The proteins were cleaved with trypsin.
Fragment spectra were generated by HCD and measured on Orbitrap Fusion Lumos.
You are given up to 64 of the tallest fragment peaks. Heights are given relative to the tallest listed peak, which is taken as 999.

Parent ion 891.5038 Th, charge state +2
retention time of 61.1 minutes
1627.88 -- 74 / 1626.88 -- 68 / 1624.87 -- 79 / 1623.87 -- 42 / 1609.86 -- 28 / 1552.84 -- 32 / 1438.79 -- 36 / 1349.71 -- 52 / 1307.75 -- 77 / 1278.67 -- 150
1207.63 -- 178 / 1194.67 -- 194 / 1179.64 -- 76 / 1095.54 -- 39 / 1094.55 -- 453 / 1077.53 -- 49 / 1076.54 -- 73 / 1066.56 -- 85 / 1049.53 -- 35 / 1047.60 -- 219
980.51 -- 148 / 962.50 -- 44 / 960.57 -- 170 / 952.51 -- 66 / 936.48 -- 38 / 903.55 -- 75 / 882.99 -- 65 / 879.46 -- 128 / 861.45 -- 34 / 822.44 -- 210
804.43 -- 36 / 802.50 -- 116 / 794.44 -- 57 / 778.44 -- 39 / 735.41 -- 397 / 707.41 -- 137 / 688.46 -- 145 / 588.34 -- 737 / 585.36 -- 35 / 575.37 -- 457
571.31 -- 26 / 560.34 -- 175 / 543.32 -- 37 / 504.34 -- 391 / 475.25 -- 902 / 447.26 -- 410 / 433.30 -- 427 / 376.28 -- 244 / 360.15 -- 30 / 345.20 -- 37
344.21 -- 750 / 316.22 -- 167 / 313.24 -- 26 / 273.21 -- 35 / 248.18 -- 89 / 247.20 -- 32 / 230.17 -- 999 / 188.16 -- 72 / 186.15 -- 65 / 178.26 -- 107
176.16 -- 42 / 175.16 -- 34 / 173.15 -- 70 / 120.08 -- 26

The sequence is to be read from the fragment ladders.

The precursor at m/z 891.5038 with charge 2+ has a neutral mass of 1780.993 Da.

Series: y; read from: C-terminus; start: water plus a proton (19.018):
y1 376.28: +357.26 = K(+229.16)
y2 433.30: +57.02 = G
y3 504.34: +71.04 = A
y4 575.37: +71.03 = A
y5 688.46: +113.09 = L/I
y6 802.50: +114.04 = N
y7 903.55: +101.05 = T
y8 960.57: +57.02 = G
y9 1047.60: +87.03 = S
y10 1194.67: +147.07 = F
y11 1307.75: +113.08 = L/I
y12 1438.79: +131.04 = M
Difference between MH+ and the last y ion: 343.21 = N with the terminal +229.16

b series, N-terminal end first, starting from the mass of a proton (1.007):
b1 344.21: +343.20 = N with the terminal +229.16
b2 475.25: +131.04 = M
b3 588.34: +113.09 = L/I
b4 735.41: +147.07 = F
b5 822.44: +87.03 = S
b6 879.46: +57.02 = G
b7 980.51: +101.05 = T
b8 1094.55: +114.04 = N
b9 1207.63: +113.08 = L/I
b10 1278.67: +71.04 = A
b11 1349.71: +71.04 = A
Beyond the last b ion, up to the whole peptide (MH+, less water): 414.28 = a mass that would fit G + K(+229.16)

Record: peptide [+229.1629]-NMLFSGTNIAAGK[+229.1629], matched; mass 1780.991 Da, calculated. The masses do not tell L from I, so that choice is not read from the ladders.

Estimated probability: 99%
Peak identities: 230.17 intact tag; 475.25 b2; 344.21 b1; 588.34 b3; 575.37 y4; 1094.55 b8; 433.30 y2; 447.26 a2; 735.41 b4; 504.34 y3; 376.28 y1; 1047.60 y9; 822.44 b5; 1194.67 y10; 1207.63 b9; 560.34 a3; 960.57 y8; 316.22 a1; 1278.67 b10; 980.51 b7; 688.46 y5; 707.41 a4; 879.46 b6; 802.50 y6; 1066.56 a8; 1307.75 y11; 1179.64 a9; 903.55 y7; 1076.54 b8-H2O; 952.51 a7; 882.99 parent-NH3^2; 794.44 a5; 1349.71 b11; 1077.53 b8-NH3; 962.50 b7-H2O; 804.43 b5-H2O; 1438.79 y12; 861.45 b6-H2O; 360.15 int SGTN; 120.08 immonium F; 571.31 b3-NH3